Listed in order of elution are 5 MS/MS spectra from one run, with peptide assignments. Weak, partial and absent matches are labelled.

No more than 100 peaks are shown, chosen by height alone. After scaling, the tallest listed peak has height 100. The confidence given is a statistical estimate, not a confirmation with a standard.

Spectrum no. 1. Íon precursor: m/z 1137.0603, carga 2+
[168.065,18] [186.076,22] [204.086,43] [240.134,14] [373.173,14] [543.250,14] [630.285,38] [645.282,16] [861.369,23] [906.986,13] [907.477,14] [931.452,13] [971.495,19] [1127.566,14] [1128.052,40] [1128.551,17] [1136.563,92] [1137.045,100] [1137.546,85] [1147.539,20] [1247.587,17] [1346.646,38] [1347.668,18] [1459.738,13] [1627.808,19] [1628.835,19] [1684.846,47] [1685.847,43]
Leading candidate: ASGDEKGPALTVSQTTVSGHSDK via the M+1 peak (confidence 90%)
Assigned peaks: 373.173 -> int. DEK, 543.250 -> y5+, 630.285 -> y6+, 645.282 -> b7+, 906.986 -> y18++, 931.452 -> y9+, 971.495 -> y19++, 1127.566 -> p-H2O++, 1128.052 -> p-NH3++, 1128.551 -> p-NH3++ isotope, 1346.646 -> y13+, 1459.738 -> y14+, 1627.808 -> y16+, 1684.846 -> y17+, 1685.847 -> y17+ isotope

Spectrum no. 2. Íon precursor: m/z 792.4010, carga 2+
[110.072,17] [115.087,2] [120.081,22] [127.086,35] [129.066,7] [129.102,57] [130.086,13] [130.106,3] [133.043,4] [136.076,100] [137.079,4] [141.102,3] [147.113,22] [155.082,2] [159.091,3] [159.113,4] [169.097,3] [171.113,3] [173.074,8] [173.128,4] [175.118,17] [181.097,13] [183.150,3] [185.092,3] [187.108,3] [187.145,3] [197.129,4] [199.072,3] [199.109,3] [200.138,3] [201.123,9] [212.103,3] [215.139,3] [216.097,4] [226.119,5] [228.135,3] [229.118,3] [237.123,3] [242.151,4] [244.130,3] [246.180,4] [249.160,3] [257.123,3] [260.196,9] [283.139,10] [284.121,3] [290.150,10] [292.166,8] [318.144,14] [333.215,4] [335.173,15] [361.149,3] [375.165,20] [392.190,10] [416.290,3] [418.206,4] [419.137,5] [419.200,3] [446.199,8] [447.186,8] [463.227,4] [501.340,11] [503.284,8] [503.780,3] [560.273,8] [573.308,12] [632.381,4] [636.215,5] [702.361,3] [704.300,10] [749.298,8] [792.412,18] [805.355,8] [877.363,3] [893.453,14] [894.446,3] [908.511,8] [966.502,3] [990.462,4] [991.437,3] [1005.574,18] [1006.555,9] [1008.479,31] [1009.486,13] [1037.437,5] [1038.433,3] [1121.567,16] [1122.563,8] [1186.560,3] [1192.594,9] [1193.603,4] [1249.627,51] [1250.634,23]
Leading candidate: YK(carb)GAIDC(cam)TMQILK (confidence 90%)
Assigned peaks: 129.066 -> int. GA, 129.102 -> y1-H2O+, 130.086 -> y1-NH3+, 130.106 -> y1-H2O+ isotope, 133.043 -> immonium C(cam), 136.076 -> immonium Y, 137.079 -> immonium Y isotope, 147.113 -> y1+, 201.123 -> int. ID-CO, 229.118 -> int. ID, 242.151 -> int. QI, 260.196 -> y2+, 318.144 -> b2-NH3+, 335.173 -> b2+, 375.165 -> b3-NH3+, 392.190 -> b3+, 446.199 -> b4-NH3+, 463.227 -> b4+, 501.340 -> y4+, 632.381 -> y5+, 702.361 -> y12-NH3++, 893.453 -> y7+, 990.462 -> y8-H2O+, 991.437 -> y8-NH3+, 1008.479 -> y8+, 1009.486 -> y8+ isotope, 1121.567 -> y9+, 1122.563 -> y9+ isotope, 1192.594 -> y10+, 1193.603 -> y10+ isotope, 1249.627 -> y11+, 1250.634 -> y11+ isotope

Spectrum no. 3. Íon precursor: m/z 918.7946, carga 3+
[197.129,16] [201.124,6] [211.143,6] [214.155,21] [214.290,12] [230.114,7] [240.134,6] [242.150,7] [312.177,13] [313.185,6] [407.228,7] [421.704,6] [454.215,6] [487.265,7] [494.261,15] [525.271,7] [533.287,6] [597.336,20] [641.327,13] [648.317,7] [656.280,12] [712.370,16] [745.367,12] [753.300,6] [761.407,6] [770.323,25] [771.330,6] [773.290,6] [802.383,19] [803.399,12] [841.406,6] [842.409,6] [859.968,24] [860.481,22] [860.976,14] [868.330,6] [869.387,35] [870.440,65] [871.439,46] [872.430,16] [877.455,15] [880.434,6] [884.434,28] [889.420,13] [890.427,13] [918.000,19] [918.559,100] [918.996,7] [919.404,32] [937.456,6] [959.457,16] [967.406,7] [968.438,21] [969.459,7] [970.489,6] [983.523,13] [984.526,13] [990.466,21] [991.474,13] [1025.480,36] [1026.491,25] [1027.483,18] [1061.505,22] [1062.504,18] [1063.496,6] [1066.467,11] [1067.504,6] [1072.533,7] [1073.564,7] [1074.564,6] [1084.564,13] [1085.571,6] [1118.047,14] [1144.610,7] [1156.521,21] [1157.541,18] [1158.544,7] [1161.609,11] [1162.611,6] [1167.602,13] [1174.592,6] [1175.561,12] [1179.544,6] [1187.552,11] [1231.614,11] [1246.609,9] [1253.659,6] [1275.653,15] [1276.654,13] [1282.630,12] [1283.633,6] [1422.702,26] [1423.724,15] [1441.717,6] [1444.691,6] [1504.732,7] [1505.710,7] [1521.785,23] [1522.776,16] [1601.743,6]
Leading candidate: FKQ(deam)M(ox)VDAIGASTLQAIATSGPDMQVR via the M+2 peak (confidence 85%)
Assigned peaks: 533.287 -> y4+, 648.317 -> y5+, 745.367 -> y6+, 802.383 -> y7+, 889.420 -> y8+, 890.427 -> y8+ isotope, 990.466 -> y9+, 991.474 -> y9+ isotope, 1061.505 -> y10+, 1062.504 -> y10+ isotope, 1174.592 -> y11+

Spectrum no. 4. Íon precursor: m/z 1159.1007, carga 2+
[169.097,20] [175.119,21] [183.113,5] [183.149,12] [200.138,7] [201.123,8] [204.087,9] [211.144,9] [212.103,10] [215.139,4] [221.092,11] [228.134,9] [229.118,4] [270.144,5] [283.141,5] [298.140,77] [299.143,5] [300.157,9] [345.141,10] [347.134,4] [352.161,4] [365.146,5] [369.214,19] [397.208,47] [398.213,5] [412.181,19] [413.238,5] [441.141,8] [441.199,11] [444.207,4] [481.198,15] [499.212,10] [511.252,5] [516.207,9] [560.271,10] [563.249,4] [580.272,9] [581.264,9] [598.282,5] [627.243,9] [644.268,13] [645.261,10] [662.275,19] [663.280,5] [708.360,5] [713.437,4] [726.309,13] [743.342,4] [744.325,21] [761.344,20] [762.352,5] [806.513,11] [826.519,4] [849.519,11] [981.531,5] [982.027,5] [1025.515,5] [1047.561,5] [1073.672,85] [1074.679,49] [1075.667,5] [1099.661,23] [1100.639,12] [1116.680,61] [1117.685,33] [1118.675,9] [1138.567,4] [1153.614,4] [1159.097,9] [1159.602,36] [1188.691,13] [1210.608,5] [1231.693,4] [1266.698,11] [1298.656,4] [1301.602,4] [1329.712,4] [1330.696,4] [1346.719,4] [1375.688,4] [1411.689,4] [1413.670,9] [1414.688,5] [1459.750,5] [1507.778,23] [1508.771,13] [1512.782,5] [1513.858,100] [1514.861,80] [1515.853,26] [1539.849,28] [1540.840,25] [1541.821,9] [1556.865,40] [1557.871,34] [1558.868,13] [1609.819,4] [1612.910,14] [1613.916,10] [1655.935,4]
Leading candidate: YSNPAEVPIDDPGIGLFK(carb)ITK (confidence 45%); YSNPAEVPIDDPGIGLFKITK(carb) (confidence 35%)
The doubt is over which residue is modified.
Assigned peaks under the best match: 228.134 -> int. GIG, 283.141 -> int. NPA, 298.140 -> int. PAE, 299.143 -> int. PAE isotope, 300.157 -> int. AEV, 347.134 -> b3-H2O+, 365.146 -> b3+, 397.208 -> int. PAEV, 398.213 -> int. PAEV isotope, 412.181 -> int. NPAE, 441.199 -> int. PIDD, 516.207 -> b5-NH3+, 644.268 -> b6-H2O+, 645.261 -> b6-NH3+, 662.275 -> b6+, 663.280 -> b6+ isotope, 743.342 -> b7-H2O+, 744.325 -> b7-NH3+, 761.344 -> b7+, 762.352 -> b7+ isotope, 849.519 -> y7+, 1099.661 -> y10-NH3+, 1116.680 -> y10+, 1117.685 -> y10+ isotope, 1159.097 -> p++, 1231.693 -> y11+, 1329.712 -> y12-NH3+, 1346.719 -> y12+, 1539.849 -> y14-NH3+, 1540.840 -> y14-NH3+ isotope, 1556.865 -> y14+, 1557.871 -> y14+ isotope, 1558.868 -> y14+ 2nd isotope, 1655.935 -> y15+

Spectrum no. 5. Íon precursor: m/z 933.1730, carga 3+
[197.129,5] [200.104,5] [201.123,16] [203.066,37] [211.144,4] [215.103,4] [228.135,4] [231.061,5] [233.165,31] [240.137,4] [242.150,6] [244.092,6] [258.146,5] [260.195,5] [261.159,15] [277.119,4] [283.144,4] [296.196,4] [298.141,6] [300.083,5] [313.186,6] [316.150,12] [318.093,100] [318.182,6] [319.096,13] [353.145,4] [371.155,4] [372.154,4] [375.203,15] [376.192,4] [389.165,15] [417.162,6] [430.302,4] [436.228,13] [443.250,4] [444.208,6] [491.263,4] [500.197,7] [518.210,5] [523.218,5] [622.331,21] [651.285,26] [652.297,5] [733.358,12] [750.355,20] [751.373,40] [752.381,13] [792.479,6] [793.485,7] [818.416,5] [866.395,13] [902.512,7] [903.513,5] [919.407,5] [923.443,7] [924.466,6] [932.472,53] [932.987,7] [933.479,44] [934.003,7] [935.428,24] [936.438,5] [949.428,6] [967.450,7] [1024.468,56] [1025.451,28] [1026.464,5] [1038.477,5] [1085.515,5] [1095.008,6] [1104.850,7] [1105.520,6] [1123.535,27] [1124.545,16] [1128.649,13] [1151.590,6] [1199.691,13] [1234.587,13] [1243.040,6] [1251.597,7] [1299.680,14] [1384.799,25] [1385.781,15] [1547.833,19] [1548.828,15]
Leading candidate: FLNADSVAIGFLYGQAVEEVNKGLIK via the M+2 peak (confidence 90%)
Assigned peaks: 233.165 -> a2+, 260.195 -> y2+, 261.159 -> b2+, 375.203 -> b3+, 430.302 -> y4+, 818.416 -> b8+, 1128.649 -> y10+, 1199.691 -> y11+, 1384.799 -> y13+, 1547.833 -> y14+, 1548.828 -> y14+ isotope

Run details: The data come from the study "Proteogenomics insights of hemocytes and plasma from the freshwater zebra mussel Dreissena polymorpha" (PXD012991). The sample derives from Dreissena polymorpha. Proteins were cut into peptides with trypsin. What were the spectra measured on? Q Exactive.